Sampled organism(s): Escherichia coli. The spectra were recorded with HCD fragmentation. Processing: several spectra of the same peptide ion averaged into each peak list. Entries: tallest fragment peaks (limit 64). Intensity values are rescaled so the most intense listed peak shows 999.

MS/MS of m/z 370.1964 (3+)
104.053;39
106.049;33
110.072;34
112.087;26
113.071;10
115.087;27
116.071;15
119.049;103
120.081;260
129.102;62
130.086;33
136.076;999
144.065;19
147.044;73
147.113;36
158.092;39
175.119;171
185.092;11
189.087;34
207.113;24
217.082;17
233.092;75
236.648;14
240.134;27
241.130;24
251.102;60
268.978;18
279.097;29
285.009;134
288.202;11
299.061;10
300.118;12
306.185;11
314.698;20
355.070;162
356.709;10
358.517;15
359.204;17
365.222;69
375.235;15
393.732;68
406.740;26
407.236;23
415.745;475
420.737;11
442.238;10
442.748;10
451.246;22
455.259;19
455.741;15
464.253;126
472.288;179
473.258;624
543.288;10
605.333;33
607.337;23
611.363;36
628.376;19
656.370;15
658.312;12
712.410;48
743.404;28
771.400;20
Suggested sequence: YDTTRPSLR (prob. 0.99)
Calculated monoisotopic mass: 1107.5673 Da; Explained intensity: 67%; Bonds covered: 8 of 8; Protein: Anaerobic glycerol-3-phosphate dehydrogenase subunit C (glpC, P0A996); Stretches of unproven order: none
Ion assignments:
- y1, 175.119
- y2, 288.202
- y3, 375.235
- y4, 472.288
- y4²⁺, 236.648
- y5²⁺, 314.698
- y6²⁺, 365.222
- y7²⁺, 415.745
- y8²⁺, 473.258
- b2, 279.097
- y1-NH3, 158.092
- y4-NH3, 455.259
- y5-NH3, 611.363
- y5-NH3²⁺, 306.185
- y6-NH3, 712.410
- y6-NH3²⁺, 356.709
- y7-H2O²⁺, 406.740
- y7-NH3²⁺, 407.236
- y8-H2O²⁺, 464.253
- a2, 251.102
- internal PS, 185.092
- internal DT-CO, 189.087
- internal DT, 217.082
- internal TTR, 359.204
- internal TRPS, 442.238
- imm(R-NH3), 112.087
- imm(Y), 136.076